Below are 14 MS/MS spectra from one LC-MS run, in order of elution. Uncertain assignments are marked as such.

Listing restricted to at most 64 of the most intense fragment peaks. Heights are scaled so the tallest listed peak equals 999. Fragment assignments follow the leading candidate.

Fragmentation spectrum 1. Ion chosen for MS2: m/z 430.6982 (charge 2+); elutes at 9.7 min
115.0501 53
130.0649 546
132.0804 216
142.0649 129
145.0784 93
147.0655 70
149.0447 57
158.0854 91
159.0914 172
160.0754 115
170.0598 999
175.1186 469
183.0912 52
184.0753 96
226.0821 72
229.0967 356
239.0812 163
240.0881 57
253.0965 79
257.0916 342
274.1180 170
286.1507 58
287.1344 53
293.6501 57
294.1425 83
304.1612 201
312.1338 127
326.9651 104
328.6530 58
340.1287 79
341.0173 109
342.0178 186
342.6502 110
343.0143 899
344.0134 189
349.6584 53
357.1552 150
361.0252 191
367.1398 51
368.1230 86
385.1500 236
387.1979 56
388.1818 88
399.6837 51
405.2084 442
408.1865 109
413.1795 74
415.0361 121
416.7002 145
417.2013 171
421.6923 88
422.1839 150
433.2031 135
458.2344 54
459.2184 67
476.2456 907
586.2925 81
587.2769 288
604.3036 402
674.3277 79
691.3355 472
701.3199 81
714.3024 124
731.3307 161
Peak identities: no assignments
Candidate: no peptide assigned

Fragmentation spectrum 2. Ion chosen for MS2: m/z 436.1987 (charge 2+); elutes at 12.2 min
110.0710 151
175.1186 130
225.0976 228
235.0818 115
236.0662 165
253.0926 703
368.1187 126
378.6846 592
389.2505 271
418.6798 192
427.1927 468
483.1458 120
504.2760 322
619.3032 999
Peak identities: 619.3032 y5 | 253.0926 b2 | 378.6846 y6²⁺ | 427.1927 p-H2O²⁺ | 504.2760 y4 | 389.2505 y3 | 225.0976 a2 | 110.0710 imm H | 175.1186 y1 | 368.1187 b3 | 483.1458 b4 | 235.0818 b2-H2O
Candidate: DHDDLTR (prob. 99%)
Modifications: none
Precursor error: -0.4 ppm
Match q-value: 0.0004
Cleavage: one end was not made by the enzyme
Order not fixed by the main ion series: L5-T6

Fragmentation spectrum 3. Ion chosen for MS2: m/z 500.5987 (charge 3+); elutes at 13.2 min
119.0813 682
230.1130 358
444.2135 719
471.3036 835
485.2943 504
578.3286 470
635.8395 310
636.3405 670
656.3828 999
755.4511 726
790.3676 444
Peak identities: 656.3828 y6 | 471.3036 y4 | 755.4511 y7 | 485.2943 y9²⁺ | 578.3286 y11²⁺ | 230.1130 b2 | 635.8395 y12²⁺
Candidate: TQDGETLVGQPAKR (prob. 90%)
Modifications: none
Precursor error: +0.2 ppm
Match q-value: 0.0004
Protein's organism: Escherichia coli
Cleavage: one end was not made by the enzyme
Order not fixed by the main ion series: T1-Q2, G4-E5, T6-L7, G9-Q10, P11-R14

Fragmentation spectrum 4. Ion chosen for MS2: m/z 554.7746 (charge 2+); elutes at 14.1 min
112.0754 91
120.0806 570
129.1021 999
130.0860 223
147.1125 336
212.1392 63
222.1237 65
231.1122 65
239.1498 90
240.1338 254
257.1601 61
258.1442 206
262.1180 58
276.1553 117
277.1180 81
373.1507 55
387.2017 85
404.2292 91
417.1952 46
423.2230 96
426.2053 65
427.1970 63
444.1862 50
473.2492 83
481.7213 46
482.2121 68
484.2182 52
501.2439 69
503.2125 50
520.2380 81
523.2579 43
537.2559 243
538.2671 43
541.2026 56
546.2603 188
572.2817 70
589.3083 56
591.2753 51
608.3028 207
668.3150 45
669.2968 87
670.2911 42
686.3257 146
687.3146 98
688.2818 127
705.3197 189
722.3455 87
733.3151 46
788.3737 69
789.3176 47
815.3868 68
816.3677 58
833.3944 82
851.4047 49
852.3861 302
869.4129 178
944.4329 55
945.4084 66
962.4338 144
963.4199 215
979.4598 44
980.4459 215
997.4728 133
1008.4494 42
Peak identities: 129.1021 y1-H2O | 120.0806 imm F | 147.1125 y1 | 852.3861 y7 | 240.1338 b2-NH3 | 130.0860 y1-NH3 | 963.4199 y8-NH3 | 980.4459 y8 | 258.1442 y2-H2O | 705.3197 y6 | 546.2603 p-NH3²⁺ | 686.3257 b6 | 962.4338 b8 | 276.1553 y2 | 687.3146 y6-H2O | 423.2230 y3 | 404.2292 b3 | 239.1498 b2-H2O | 669.2968 b6-NH3 | 387.2017 b3-NH3 | 833.3944 b7 | 520.2380 y4 | 277.1180 internal-FE | 572.2817 b5-NH3 | 501.2439 b4-NH3 | 815.3868 b7-H2O | 482.2121 y8-NH3²⁺ | 945.4084 b8-NH3 | 257.1601 b2 | 816.3677 b7-NH3 | 262.1180 internal-FN | 589.3083 b5 | 944.4329 b8-H2O | 591.2753 y5 | 503.2125 y4-NH3 | 481.7213 b8²⁺ | 417.1952 b7²⁺ | 668.3150 b6-H2O
Candidate: KQFNAN[-17.0265]FEK (prob. 40%) or KQFN[-17.0265]ANFEK (prob. 35%)
Too few site-determining ions to place the modification firmly.

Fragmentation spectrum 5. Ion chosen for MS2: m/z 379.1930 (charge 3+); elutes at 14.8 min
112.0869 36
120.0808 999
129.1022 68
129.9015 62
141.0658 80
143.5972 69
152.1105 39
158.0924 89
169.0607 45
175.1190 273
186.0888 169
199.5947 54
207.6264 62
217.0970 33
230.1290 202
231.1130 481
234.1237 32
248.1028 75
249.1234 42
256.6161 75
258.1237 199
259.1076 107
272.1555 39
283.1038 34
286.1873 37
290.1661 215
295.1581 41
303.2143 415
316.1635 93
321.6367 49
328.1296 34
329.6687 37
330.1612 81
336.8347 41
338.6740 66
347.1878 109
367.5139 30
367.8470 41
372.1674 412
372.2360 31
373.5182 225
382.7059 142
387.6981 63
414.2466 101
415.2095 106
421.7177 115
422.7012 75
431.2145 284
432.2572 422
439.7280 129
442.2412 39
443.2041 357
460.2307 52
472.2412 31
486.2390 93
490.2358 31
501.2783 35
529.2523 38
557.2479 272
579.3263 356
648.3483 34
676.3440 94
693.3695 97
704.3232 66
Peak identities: no assignments
Candidate: not identified

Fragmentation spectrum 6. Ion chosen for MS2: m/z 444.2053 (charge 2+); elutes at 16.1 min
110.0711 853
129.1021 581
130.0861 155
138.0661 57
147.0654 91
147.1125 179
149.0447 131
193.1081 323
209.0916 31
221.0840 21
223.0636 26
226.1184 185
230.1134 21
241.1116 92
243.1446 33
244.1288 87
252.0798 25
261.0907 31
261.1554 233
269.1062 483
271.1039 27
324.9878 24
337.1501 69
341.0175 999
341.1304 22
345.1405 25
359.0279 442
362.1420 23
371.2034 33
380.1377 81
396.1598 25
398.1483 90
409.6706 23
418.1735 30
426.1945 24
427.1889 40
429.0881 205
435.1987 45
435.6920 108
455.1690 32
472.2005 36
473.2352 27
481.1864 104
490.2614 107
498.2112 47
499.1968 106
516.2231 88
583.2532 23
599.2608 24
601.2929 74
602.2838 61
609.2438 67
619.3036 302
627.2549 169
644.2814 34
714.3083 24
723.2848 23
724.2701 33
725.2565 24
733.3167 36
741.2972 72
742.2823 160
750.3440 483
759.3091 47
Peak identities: 110.0711 imm H | 129.1021 y1-H2O | 750.3440 y6 | 269.1062 b2 | 619.3036 y5 | 261.1554 y2 | 147.1125 y1 | 627.2549 b5 | 130.0861 y1-NH3 | 435.6920 p-NH3²⁺ | 490.2614 y4 | 499.1968 b4 | 481.1864 b4-H2O | 241.1116 a2 | 398.1483 b3 | 244.1288 y2-NH3 | 380.1377 b3-H2O | 601.2929 y5-H2O | 741.2972 b6 | 609.2438 b5-H2O | 435.1987 p-H2O²⁺ | 733.3167 y6-NH3 | 371.2034 y3-H2O | 243.1446 y2-H2O | 724.2701 b6-NH3 | 261.0907 internal-ME | 473.2352 y4-NH3 | 599.2608 a5 | 723.2848 b6-H2O | 230.1134 internal-TQ
Candidate: HMETQNK (prob. 99%)
Modifications: none
Precursor error: -0.7 ppm
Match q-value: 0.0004
Protein's organism: Escherichia coli
Cleavage: one end was not made by the enzyme
Order not fixed by the main ion series: none

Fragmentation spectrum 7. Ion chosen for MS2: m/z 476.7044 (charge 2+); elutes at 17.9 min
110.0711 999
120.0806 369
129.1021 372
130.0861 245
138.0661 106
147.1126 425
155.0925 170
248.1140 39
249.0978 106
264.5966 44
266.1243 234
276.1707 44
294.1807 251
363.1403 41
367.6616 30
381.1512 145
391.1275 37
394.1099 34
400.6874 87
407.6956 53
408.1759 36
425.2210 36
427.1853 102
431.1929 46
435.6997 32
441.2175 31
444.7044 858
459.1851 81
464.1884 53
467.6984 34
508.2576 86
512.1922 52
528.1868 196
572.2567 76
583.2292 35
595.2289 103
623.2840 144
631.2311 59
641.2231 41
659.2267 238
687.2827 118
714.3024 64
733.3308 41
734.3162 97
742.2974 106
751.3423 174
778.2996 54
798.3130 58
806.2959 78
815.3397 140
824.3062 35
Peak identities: 110.0711 imm H | 444.7044 p-CH4SO²⁺ | 147.1126 y1 | 129.1021 y1-H2O | 120.0806 imm F | 294.1807 y2 | 130.0861 y1-NH3 | 659.2267 b5 | 266.1243 b2 | 528.1868 b4 | 751.3423 y6-CH4SO | 381.1512 b3 | 623.2840 y5-CH4SO | 815.3397 y6 | 687.2827 y5 | 249.0978 b2-NH3 | 742.2974 b6-CH4SO | 595.2289 b5-CH4SO | 508.2576 y4-CH4SO | 806.2959 b6 | 572.2567 y4 | 631.2311 a5 | 798.3130 y6-NH3 | 778.2996 a6 | 464.1884 b4-CH4SO | 264.5966 b4²⁺ | 276.1707 y2-H2O | 363.1403 b3-H2O | 248.1140 b2-H2O | 391.1275 internal-QDM[+15.9949] | 425.2210 y3 | 408.1759 y6²⁺ | 394.1099 internal-DM[+15.9949]M | 467.6984 p-H2O²⁺
Candidate: HQDM[+15.9949]MFK (prob. 85%) or HQDMM[+15.9949]FK (prob. 15%)
Too few site-determining ions to place the modification firmly.
Modifications: oxidation on M4
Precursor error: -0.0 ppm
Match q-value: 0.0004
Protein's organism: Escherichia coli
Cleavage: one end was not made by the enzyme
Order not fixed by the main ion series: none

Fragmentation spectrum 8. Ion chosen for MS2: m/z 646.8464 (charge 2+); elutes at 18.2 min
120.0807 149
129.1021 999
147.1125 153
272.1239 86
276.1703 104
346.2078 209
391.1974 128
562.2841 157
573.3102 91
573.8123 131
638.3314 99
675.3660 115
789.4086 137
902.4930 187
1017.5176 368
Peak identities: 129.1021 y1-H2O | 1017.5176 y9 | 346.2078 y3 | 902.4930 y8 | 562.2841 y5 | 147.1125 y1 | 120.0807 imm F | 789.4086 y7 | 391.1974 b3 | 675.3660 y6 | 276.1703 b2 | 638.3314 p-NH3²⁺ | 573.3102 y10²⁺
Candidate: FKDLNLTDAQK (prob. 99%)
Modifications: none
Precursor error: +0.8 ppm
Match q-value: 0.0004
Protein's organism: Escherichia coli
Cleavage: one end was not made by the enzyme
Order not fixed by the main ion series: T7-D8, A9-Q10

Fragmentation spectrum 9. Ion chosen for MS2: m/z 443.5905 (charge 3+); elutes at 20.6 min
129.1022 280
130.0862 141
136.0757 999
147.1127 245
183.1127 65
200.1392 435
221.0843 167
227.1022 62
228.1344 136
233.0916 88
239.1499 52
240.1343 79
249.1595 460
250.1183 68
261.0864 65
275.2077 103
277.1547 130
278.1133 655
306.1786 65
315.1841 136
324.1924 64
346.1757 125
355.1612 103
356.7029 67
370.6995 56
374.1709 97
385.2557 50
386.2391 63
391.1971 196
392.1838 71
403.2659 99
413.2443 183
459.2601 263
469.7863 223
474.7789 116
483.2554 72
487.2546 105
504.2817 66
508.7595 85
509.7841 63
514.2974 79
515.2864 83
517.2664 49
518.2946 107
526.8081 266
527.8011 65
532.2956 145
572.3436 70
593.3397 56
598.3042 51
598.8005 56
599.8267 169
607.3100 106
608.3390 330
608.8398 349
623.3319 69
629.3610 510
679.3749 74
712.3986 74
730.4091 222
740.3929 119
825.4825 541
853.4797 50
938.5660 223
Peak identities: no assignments
Candidate: none found

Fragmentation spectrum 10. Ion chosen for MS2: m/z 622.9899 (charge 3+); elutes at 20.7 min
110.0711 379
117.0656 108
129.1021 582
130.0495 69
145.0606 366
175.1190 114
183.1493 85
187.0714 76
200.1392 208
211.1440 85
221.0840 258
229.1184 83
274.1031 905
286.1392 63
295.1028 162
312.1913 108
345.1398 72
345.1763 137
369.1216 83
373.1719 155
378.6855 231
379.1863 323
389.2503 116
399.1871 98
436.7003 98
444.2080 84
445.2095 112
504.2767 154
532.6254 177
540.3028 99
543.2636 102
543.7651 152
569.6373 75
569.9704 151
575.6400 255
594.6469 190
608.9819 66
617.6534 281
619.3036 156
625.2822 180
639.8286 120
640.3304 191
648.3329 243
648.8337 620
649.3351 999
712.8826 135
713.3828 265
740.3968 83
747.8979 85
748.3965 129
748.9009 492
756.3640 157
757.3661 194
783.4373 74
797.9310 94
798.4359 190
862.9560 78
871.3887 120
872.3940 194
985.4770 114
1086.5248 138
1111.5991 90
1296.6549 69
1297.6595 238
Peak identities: 274.1031 b3 | 110.0711 imm H | 145.0606 b2 | 648.3329 y11²⁺ | 378.6855 y6²⁺ | 756.3640 y6 | 619.3036 y5 | 373.1719 b4 | 504.2767 y4 | 345.1763 a4 | 748.3965 y13²⁺ 13C | 871.3887 y7 | 389.2503 y3 | 175.1190 y1 | 312.1913 internal-PLT | 117.0656 a2 | 543.2636 y9²⁺ | 540.3028 internal-PLTLD | 1111.5991 b11 | 747.8979 y13²⁺ | 444.2080 b5 | 286.1392 internal-GEV
Candidate: SGEVAKPLTLDHDDLTR (prob. 99%)
Modifications: none
Precursor error: -0.2 ppm
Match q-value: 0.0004
Protein's organism: Escherichia coli
Cleavage: one end was not made by the enzyme
Order not fixed by the main ion series: S1-G2, P7-L8, T9-L10, L15-T16

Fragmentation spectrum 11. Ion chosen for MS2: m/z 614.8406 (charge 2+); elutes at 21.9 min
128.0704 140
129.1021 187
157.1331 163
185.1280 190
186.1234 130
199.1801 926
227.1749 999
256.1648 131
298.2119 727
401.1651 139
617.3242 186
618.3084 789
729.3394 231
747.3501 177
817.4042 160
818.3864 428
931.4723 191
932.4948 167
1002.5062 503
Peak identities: 227.1749 b2 | 199.1801 a2 | 618.3084 y6 | 298.2119 b3 | 1002.5062 y10 | 818.3864 y8 | 729.3394 y7-H2O | 931.4723 y9 | 185.1280 internal-LA | 129.1021 y1-H2O | 747.3501 y7 | 157.1331 internal-LA-CO | 401.1651 internal-PTSN[+0.9840] | 256.1648 internal-ALA
Candidate: LLALAEPTSN[+0.9840]AK (prob. 75%)

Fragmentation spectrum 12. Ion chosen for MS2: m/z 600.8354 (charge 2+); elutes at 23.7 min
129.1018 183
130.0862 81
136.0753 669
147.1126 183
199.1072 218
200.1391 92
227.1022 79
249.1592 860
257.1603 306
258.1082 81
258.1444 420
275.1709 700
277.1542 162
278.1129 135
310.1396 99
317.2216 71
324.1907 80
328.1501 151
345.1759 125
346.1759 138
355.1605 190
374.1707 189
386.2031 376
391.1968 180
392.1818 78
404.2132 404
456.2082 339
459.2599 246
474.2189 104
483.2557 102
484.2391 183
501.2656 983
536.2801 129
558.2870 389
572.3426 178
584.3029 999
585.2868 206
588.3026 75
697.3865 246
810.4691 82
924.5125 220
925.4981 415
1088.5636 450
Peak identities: 584.3029 y5 | 501.2656 y4 | 249.1592 a2 | 275.1709 y2 | 136.0753 imm Y | 258.1444 y2-NH3 | 404.2132 y3 | 386.2031 y3-H2O | 257.1603 y2-H2O | 697.3865 y6 | 924.5125 y8 | 199.1072 internal-PE-CO | 355.1605 internal-PEQ | 374.1707 b3-NH3 | 484.2391 y4-NH3 | 147.1126 y1 | 129.1018 y1-H2O | 391.1968 b3 | 277.1542 b2 | 278.1129 internal-YN | 483.2557 y4-H2O | 310.1396 internal-T[-18.0106]PE | 810.4691 y7 | 258.1082 internal-EQ | 130.0862 y1-NH3 | 227.1022 internal-PE
Candidate: IYNILT[-18.0106]PEQK (prob. 90%)
Modifications: dehydration on T6
Precursor error: +1.0 ppm
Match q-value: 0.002
Protein's organism: Escherichia coli
Order not fixed by the main ion series: I1-Y2

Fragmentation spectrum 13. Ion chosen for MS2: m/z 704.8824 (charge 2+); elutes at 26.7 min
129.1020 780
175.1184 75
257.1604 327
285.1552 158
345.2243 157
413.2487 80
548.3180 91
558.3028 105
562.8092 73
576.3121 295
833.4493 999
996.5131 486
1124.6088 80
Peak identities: 833.4493 y7 | 996.5131 y8 | 257.1604 a4 | 576.3121 b6 | 285.1552 b4 | 345.2243 y3 | 558.3028 b6-H2O | 548.3180 a6 | 413.2487 b5 | 1124.6088 y9 | 175.1184 y1 | 562.8092 y9²⁺
Candidate: GGGLKYPYVEGLR (prob. 90%)
Modifications: none
Precursor error: -0.6 ppm
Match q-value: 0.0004
Protein's organism: Escherichia coli
Cleavage: one end was not made by the enzyme
Order not fixed by the main ion series: G1-L4, P7-E10, G11-L12

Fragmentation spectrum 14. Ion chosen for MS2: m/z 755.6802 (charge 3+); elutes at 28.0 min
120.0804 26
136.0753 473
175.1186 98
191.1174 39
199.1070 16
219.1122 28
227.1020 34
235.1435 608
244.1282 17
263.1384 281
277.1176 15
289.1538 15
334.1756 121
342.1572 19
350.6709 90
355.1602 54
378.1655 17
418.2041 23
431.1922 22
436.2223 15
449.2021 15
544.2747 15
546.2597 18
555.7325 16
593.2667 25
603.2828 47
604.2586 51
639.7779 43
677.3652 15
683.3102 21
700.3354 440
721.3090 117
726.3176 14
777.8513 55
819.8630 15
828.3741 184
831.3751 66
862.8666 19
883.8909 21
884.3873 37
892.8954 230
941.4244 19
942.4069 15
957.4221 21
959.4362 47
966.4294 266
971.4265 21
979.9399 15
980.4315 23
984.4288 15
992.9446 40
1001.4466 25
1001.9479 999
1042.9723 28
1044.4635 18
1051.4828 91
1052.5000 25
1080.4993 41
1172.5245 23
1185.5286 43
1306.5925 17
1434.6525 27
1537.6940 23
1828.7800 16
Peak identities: 1001.9479 y17²⁺ | 235.1435 a2 | 136.0753 imm Y | 700.3354 y6 | 263.1384 b2 | 966.4294 y16²⁺ | 892.8954 y15²⁺ | 828.3741 y14²⁺ | 334.1756 b3 | 721.3090 y12²⁺ | 175.1186 y1 | 1051.4828 y18²⁺ | 350.6709 y6²⁺ | 831.3751 y7 | 777.8513 y13²⁺ | 604.2586 y10²⁺ | 603.2828 y5 | 959.4362 y8 | 639.7779 y11²⁺ | 992.9446 y17-H2O²⁺ | 191.1174 internal-AF-CO | 884.3873 y15-NH3²⁺ | 219.1122 internal-AF | 1042.9723 y18-NH3²⁺ | 1434.6525 b12 | 120.0804 imm F | 418.2041 y3 | 683.3102 y6-NH3 | 883.8909 y15-H2O²⁺ | 957.4221 y16-H2O²⁺ | 342.1572 y6-NH3²⁺ | 941.4244 y8-H2O | 546.2597 y4 | 1306.5925 b11 | 378.1655 internal-FET | 555.7325 y9²⁺ | 449.2021 internal-AFET | 942.4069 y8-NH3 | 819.8630 y14-NH3²⁺ | 277.1176 internal-FE
Candidate: YVAFETIYAPEQMPGQQDR + a sodium ion in place of a proton (+21.982 Da) (site open) (prob. 90%)
Protein's organism: Escherichia coli

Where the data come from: The sample derives from Escherichia coli. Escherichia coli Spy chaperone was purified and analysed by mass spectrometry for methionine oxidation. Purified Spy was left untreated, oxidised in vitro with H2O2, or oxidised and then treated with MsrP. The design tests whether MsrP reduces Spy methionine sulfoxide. The sample was digested using trypsin. What were the spectra measured on? Orbitrap Astral.